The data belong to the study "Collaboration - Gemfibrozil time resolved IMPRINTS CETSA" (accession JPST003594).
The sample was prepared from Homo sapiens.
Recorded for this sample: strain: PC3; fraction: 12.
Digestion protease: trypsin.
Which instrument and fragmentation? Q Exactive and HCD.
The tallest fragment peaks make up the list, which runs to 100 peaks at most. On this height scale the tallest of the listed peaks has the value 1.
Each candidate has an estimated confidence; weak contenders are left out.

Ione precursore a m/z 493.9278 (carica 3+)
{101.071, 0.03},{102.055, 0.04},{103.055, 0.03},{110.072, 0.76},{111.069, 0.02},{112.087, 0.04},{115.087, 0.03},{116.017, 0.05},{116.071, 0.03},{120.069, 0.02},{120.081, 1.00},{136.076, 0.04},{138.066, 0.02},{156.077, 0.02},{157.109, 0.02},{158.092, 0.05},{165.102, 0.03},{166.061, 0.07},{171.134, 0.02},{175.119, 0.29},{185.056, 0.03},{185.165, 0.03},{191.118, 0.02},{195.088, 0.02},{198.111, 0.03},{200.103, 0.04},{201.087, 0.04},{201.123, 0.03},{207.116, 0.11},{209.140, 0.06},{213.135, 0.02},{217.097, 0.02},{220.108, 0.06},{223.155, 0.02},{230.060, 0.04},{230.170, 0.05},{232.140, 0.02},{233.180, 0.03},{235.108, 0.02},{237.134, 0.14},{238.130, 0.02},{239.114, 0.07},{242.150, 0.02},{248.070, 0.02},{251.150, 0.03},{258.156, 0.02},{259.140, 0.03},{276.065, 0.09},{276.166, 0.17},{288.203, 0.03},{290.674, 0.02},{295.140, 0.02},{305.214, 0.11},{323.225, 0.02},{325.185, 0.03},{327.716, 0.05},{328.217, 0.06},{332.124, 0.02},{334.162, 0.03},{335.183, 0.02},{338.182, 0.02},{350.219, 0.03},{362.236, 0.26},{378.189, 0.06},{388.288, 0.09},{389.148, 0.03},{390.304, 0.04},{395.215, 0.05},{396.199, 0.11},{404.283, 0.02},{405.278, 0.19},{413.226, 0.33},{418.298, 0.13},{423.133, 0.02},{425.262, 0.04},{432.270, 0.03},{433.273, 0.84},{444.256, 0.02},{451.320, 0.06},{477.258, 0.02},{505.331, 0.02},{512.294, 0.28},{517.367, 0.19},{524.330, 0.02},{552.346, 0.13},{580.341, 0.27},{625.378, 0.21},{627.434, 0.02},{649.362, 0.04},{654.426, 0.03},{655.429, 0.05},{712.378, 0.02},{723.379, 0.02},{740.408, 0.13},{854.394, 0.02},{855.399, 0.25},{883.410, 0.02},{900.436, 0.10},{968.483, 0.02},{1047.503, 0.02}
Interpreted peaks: y1 +R = 175.119, y2 +T = 276.166, y3 +H = 413.226, y3^2 = 207.116, y4 +V = 512.294, y5 +L = 625.378, y6 +D = 740.408, y7 +C(+57.02) = 900.436, y8 +F = 1047.503, b1 +(+304.21)-G = 362.236, b2 +A = 433.273, b3 +F = 580.341, b5 +C(+57.02)D = 855.399, b6 +L = 968.483, y1-H2O = 157.109, y1-NH3 = 158.092, y2-H2O = 258.156, y2-NH3 = 259.140, y3-H2O = 395.215, y3-NH3 = 396.199, y3-H2O^2 = 198.111, y6-NH3 = 723.379, y7-NH3 = 883.410, a2 = 405.278, a3 = 552.346, int(VH-CO) = 209.140, int(VH) = 237.134, int(HT) = 239.114, int(C(+57.02)D-CO) = 248.070, int(C(+57.02)D) = 276.065, int(VHT) = 338.182, int(LVH) = 350.219, int(C(+57.02)DL) = 389.148, int(FC(+57.02)D) = 423.133, imm(H) = 110.072, imm(R-NH3) = 112.087, imm(F) = 120.081, tag ion = 305.214
Ranking:
* (+304.21)-GAFC(+57.02)DLVHTR, near certain, 99%
Mods: a TMTpro tag on the N-terminus and carbamidomethylation on C4; Calculated mass: 1478.7625 Da; Precursor error: -0.6 ppm; Bonds covered: 9 of 9; Organism: Homo sapiens; Peptide ends: one end was not made by the enzyme